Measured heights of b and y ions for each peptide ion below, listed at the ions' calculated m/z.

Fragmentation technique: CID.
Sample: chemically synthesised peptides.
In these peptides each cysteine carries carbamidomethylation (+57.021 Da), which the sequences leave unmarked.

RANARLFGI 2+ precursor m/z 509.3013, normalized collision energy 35
[189.123, 8%] <y2>
[228.146, 2%] <b2>
[285.167, 22%] <b5²⁺>
[336.192, 7%] <y3>
[342.188, 10%] <b3>
[395.732, 4%] <y7²⁺>
[413.226, 7%] <b4>
[415.243, 10%] <b7²⁺>
[431.251, 3%] <y8²⁺>
[443.754, 100%] <b8²⁺>
[449.276, 3%] <y4>
[569.327, 2%] <b5>
[605.377, 2%] <y5>
[676.414, 5%] <y6>
[790.457, 10%] <y7>
[861.494, 15%] <y8>
[886.501, 12%] <b8>

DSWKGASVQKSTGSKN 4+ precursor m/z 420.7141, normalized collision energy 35
[133.061, 2%] <y1>
[203.066, 7%] <b2>
[316.842, 4%] <y9³⁺>
[323.153, 4%] <b6²⁺>
[345.852, 7%] <y10³⁺>
[348.188, 2%] <y3>
[361.196, 1%] <y7²⁺>
[363.189, 2%] <b10³⁺>
[366.669, 3%] <b7²⁺>
[369.532, 2%] <y11³⁺>
[388.539, 4%] <y12³⁺>
[389.146, 4%] <b3>
[392.200, 14%] <b11³⁺>
[405.209, 39%] <y4>
[425.225, 7%] <y8²⁺>
[425.882, 4%] <b12³⁺>
[431.237, 6%] <y13³⁺>
[474.759, 16%] <y9²⁺>
[493.263, 100%] <y14³⁺>
[506.257, 5%] <y5>
[516.599, 15%] <b15³⁺>
[517.241, 8%] <b4>
[518.275, 12%] <y10²⁺>
[522.274, 4%] <y15³⁺>
[553.794, 1%] <y11²⁺>
[574.262, 1%] <b5>
[582.304, 2%] <y12²⁺>
[593.289, 2%] <y6>
[645.299, 3%] <b6>
[646.352, 1%] <y13²⁺>
[732.331, 2%] <b7>

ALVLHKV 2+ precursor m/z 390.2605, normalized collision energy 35
[118.086, 2%] <y1>
[185.128, 50%] <b2>
[246.181, 15%] <y2>
[248.666, 2%] <y4²⁺>
[267.674, 1%] <b5²⁺>
[284.197, 23%] <b3>
[298.200, 46%] <y5²⁺>
[331.721, 8%] <b6²⁺>
[354.742, 24%] <y6²⁺>
[383.240, 25%] <y3>
[397.281, 1%] <b4>
[496.324, 56%] <y4>
[534.340, 10%] <b5>
[595.393, 100%] <y5>
[662.435, 10%] <b6>

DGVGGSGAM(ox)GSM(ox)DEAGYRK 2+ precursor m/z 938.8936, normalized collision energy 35
[523.299, 3%] <y4>
[594.336, 10%] <y5>
[723.378, 28%] <y6>
[746.314, 3%] <y14²⁺>
[803.335, 17%] <y16²⁺>
[838.405, 3%] <y7>
[852.869, 3%] <y17²⁺>
[865.841, 7%] <b18²⁺>
[881.380, 100%] <y18²⁺>
[1129.494, 7%] <y10>
[1154.409, 10%] <b13>
[1276.530, 3%] <y11>

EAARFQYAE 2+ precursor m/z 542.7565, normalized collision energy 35
[201.087, 7%] <b2>
[219.098, 31%] <y2>
[272.124, 1%] <b3>
[382.161, 43%] <y3>
[407.198, 1%] <y6²⁺>
[428.225, 13%] <b4>
[433.711, 21%] <b7²⁺>
[442.717, 6%] <y7²⁺>
[469.230, 100%] <b8²⁺>
[478.235, 16%] <y8²⁺>
[510.219, 24%] <y4>
[575.294, 3%] <b5>
[657.288, 13%] <y5>
[703.352, 29%] <b6>
[813.389, 6%] <y6>
[866.416, 29%] <b7>
[884.426, 6%] <y7>
[937.453, 34%] <b8>
[955.463, 1%] <y8>

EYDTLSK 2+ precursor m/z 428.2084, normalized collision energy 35
[147.113, 12%] <y1>
[234.145, 100%] <y2>
[293.113, 2%] <b2>
[347.229, 79%] <y3>
[448.277, 37%] <y4>
[563.304, 31%] <y5>

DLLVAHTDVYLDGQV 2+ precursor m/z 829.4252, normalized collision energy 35
[246.145, 1%] <y2>
[303.166, 6%] <y3>
[342.202, 5%] <b3>
[418.193, 10%] <y4>
[441.271, 4%] <b4>
[512.308, 4%] <b5>
[531.277, 23%] <y5>
[564.290, 12%] <b10²⁺>
[573.775, 6%] <y10²⁺>
[609.293, 2%] <y11²⁺>
[620.832, 14%] <b11²⁺>
[649.367, 4%] <b6>
[658.828, 3%] <y12²⁺>
[678.346, 30%] <b12²⁺>
[694.341, 64%] <y6>
[706.856, 14%] <b13²⁺>
[715.370, 16%] <y13²⁺>
[750.414, 3%] <b7>
[770.886, 84%] <b14²⁺>
[771.912, 11%] <y14²⁺>
[793.409, 13%] <y7>
[865.441, 9%] <b8>
[908.436, 1%] <y8>
[964.510, 100%] <b9>
[1127.573, 71%] <b10>
[1146.543, 3%] <y10>
[1217.580, 4%] <y11>
[1240.657, 67%] <b11>
[1316.648, 3%] <y12>
[1355.684, 26%] <b12>
[1412.706, 8%] <b13>